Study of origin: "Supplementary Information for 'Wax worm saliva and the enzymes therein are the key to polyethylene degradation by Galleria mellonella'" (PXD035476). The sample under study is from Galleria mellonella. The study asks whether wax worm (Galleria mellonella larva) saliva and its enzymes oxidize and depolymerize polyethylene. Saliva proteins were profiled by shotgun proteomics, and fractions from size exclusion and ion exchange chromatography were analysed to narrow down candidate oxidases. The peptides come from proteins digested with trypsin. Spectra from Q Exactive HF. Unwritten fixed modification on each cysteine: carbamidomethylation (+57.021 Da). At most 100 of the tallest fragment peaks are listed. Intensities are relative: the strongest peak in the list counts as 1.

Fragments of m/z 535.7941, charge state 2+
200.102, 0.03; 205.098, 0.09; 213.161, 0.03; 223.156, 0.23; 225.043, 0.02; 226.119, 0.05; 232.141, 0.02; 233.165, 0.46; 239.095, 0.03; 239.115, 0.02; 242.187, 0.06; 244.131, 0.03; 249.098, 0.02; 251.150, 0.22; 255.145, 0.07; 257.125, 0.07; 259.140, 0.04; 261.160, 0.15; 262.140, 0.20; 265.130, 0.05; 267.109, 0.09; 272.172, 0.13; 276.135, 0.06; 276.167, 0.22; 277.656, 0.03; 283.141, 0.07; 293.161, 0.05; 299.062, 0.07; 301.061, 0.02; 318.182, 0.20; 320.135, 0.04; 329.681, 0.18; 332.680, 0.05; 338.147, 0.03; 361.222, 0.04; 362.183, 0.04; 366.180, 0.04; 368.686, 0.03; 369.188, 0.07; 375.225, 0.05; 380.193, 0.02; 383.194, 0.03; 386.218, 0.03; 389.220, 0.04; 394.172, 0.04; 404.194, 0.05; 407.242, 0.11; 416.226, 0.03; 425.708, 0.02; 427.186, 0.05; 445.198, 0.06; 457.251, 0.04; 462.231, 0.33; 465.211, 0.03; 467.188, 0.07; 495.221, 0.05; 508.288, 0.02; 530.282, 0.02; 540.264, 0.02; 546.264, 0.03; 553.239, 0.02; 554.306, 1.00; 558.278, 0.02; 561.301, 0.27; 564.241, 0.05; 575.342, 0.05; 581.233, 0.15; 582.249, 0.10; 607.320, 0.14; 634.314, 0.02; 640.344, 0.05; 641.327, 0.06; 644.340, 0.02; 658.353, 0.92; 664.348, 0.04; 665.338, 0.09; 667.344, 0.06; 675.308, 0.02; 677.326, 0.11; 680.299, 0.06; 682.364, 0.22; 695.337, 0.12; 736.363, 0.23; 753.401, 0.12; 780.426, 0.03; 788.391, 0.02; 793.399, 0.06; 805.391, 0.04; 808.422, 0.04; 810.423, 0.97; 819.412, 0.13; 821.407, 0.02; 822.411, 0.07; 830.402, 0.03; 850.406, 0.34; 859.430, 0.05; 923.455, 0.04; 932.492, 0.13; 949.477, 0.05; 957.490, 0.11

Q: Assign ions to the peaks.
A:
  272.172 y2 +PR
  386.218 y3 +N
  457.251 y4 +A
  554.306 y5 +P
  277.656 y5++
  682.364 y6 +Q
  753.401 y7 +A
  810.423 y8 +G
  957.490 y9 +F
  261.160 b2 +LF
  318.182 b3 +G
  389.220 b4 +A
  255.145 y2-NH3
  369.188 y3-NH3
  665.338 y6-NH3
  793.399 y8-NH3
  233.165 a2
  361.222 a4
  257.125 internal GAQ
  276.135 internal FGA
  283.141 internal PAN
  404.194 internal FGAQ

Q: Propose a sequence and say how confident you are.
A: LFGAQPANPR
Estimated probability: 0.99
Probably co-isolated: HLEDSLIDK/2 at m/z 535.28, with b2 251.150, y2 262.140, y3 375.225, b3 380.193, b4 495.221, y5 575.342, b5 582.249, b6 695.337, b7 808.422, y7 819.412, b8 923.455, y8 932.492